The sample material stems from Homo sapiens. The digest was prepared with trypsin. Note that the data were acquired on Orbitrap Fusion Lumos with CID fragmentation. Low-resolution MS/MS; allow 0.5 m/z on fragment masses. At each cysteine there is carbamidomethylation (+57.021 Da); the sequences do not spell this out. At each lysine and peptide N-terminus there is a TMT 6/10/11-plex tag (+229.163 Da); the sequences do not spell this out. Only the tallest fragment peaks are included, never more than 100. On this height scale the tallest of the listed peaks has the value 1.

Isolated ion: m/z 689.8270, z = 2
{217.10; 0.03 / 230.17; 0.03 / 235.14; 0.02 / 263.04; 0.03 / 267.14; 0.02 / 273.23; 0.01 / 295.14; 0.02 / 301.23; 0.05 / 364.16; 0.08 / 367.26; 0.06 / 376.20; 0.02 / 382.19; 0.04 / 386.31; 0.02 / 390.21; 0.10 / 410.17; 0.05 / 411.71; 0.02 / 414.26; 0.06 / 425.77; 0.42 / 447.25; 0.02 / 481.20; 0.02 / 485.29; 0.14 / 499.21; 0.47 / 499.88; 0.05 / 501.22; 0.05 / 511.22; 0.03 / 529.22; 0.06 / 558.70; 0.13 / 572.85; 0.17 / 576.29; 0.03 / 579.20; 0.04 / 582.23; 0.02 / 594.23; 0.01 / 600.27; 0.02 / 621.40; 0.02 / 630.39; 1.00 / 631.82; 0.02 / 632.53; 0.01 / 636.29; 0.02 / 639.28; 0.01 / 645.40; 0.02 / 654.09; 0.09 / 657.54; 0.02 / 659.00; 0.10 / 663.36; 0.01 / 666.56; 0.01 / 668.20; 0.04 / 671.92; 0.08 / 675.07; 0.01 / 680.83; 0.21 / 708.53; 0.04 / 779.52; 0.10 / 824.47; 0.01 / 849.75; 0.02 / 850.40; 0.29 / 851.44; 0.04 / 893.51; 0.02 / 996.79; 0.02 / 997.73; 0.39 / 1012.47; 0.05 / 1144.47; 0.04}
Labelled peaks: y2 = 235.14; y3 = 382.19; y4 = 529.22; y9 = 1012.47; b1 = 367.26; b3 = 579.20; b5 = 779.52; b5²⁺ = 390.21; b6 = 850.40; b6²⁺ = 425.77; b7²⁺ = 499.21; b8 = 1144.47; b8²⁺ = 572.85; b9²⁺ = 630.39; y2-H2O = 217.10; y3-H2O = 364.16; y4-H2O = 511.22; y5-H2O = 582.23; precursor-H2O²⁺ = 680.83; b6 isotope = 851.44
Plausible peptides:
* HPDEAAFFDT (0.99)
Theoretical neutral mass: 1377.6404 Da; Cleavages seen: 7 of 9; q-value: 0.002; From protein: Fibrinogen alpha chain (FGA, P02671); Residues: 513-522; Residues whose order the peaks leave open: P2-D3, E4-A5